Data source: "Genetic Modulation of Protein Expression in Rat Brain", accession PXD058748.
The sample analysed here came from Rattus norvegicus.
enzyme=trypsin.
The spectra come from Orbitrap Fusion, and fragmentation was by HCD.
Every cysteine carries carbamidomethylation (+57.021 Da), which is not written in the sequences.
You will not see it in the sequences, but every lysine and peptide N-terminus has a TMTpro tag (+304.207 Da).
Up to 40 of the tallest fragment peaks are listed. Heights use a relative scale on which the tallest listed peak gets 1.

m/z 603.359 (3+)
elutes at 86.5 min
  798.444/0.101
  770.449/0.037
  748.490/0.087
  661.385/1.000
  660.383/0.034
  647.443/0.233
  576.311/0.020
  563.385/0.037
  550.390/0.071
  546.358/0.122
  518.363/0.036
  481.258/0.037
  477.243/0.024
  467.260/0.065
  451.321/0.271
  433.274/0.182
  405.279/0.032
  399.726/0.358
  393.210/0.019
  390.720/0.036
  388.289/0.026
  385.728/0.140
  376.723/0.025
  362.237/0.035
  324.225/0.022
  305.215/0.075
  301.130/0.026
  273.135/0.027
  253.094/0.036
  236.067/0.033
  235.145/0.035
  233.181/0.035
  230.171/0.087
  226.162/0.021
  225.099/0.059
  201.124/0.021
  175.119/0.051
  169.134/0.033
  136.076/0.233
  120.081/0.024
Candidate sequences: {"GAIDHYVTPVK": "confident, 99%"}
Formula: C71[13C]14H136N16[15N]4O22 | Calculated monoisotopic mass: 1807.0489 Da | Share of listed intensity explained: 82% | Cleavages seen: 10 of 10 | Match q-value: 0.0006 | Protein's organism: Rattus norvegicus | Measured neutral mass: 1807.055 Da | Stretches of unproven order: none
Ion assignments: 136.076 Imm-Y, 201.124 internal VT, 225.099 internal DH-CO, 226.162 y1²⁺, 253.094 internal DH, 273.135 internal HY-CO, 301.130 internal HY, 305.215 tag ion, 324.225 y3²⁺, 362.237 b1, 390.720 b5-H2O²⁺, 399.726 b5²⁺, 405.279 a2, 433.274 b2, 451.321 y1, 481.258 b6²⁺, 518.363 a3, 546.358 b3, 550.390 y2, 647.443 y3, 661.385 b4, 748.490 y4, 770.449 a5, 798.444 b5